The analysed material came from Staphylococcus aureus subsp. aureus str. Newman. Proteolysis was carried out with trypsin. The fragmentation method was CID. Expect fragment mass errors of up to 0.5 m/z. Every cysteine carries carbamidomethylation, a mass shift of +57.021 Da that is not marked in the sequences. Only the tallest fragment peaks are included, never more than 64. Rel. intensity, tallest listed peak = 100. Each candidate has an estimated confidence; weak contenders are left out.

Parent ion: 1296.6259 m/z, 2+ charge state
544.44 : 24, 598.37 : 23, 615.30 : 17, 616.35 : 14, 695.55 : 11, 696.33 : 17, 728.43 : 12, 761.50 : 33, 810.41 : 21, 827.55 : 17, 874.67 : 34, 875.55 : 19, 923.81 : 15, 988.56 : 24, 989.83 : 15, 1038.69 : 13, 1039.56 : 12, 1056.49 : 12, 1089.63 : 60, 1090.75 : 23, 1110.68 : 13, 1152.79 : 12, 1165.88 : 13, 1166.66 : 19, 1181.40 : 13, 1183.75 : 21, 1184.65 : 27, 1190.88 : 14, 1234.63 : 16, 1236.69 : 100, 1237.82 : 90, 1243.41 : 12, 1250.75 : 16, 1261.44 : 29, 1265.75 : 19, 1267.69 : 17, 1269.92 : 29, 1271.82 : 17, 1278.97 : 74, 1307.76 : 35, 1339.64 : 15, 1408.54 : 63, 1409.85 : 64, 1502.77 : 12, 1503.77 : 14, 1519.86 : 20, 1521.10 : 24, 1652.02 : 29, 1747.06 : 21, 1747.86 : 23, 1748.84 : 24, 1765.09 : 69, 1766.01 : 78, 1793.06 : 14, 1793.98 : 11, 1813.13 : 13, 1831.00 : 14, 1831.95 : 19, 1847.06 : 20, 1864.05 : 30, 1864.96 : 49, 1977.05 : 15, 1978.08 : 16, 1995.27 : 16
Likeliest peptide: DEELEIVNNQTAFTNLYEQGEK[Label:13C(6)15N(2)]
Certainty: 90%
Could also be: none
Mods: a heavy SILAC label on K22
Chemical formula: C105[13C]6H170N26[15N]2O43
Cleavages seen: 11 of 21
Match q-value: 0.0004
Species: Staphylococcus aureus
Stretches of unproven order: D1-E5, Y17-K22
Peak annotations: 1236.69: y10, 1237.82: y10 iso1, 1766.01: y15 iso1, 1765.09: y15, 1089.63: y9, 1307.76: y11, 874.67: y7, 761.50: y6, 1864.05: y16, 1184.65: b10, 988.56: y8, 598.37: y5 or b5-18, 1090.75: y9 iso1, 810.41: b7-18, 1519.86: y13-17, 1166.66: b10-18, 875.55: y7 iso1, 1831.95: b16, 1267.69: b11-18, 1339.64: b12-17, 1977.05: y17 or b17-18, 616.35: b5, 1503.77: b13, 1038.69: b9-18, 1056.49: b9